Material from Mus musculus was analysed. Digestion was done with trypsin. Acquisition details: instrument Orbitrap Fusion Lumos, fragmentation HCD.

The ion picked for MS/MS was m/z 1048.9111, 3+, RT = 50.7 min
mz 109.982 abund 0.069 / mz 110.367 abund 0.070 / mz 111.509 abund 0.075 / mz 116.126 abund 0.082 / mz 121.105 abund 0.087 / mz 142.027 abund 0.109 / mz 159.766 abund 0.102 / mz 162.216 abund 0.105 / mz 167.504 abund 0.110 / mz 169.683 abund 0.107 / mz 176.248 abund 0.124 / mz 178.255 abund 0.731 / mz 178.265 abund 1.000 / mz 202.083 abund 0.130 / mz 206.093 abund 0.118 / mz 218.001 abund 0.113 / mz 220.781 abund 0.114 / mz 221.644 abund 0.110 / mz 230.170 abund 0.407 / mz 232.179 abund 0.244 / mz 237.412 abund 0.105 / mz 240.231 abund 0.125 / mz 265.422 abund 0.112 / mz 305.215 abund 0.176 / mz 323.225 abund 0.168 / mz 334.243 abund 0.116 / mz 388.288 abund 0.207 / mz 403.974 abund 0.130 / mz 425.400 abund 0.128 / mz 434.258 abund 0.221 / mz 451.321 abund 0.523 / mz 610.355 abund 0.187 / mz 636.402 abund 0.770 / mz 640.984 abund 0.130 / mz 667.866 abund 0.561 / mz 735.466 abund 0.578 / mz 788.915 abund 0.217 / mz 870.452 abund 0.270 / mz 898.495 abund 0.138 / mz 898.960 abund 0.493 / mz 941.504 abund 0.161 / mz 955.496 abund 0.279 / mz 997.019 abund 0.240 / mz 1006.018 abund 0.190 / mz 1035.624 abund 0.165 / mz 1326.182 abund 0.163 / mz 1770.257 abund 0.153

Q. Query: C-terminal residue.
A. Lysine (K)

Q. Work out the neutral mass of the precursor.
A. It is 3143.711 Da, since (m/z − 1.00728) × 3 gives that value.

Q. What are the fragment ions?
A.
m/z 451.321: y1+
m/z 636.402: y3+
m/z 735.466: y4+
m/z 1035.624: y7+
m/z 434.258: b1+
m/z 610.355: b5++
m/z 667.866: b6++
m/z 788.915: b9++
m/z 870.452: b10++
m/z 898.960: b11++
m/z 955.496: b12++
m/z 1006.018: b13++
m/z 997.019: b13-H2O++
m/z 202.083: int. SN
m/z 305.215: whole tag

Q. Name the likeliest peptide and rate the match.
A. [+304.2071]-ETHK[+304.2071]DDGGQYGITVSNVVGQK[+304.2071]
Confidence in the match: 99%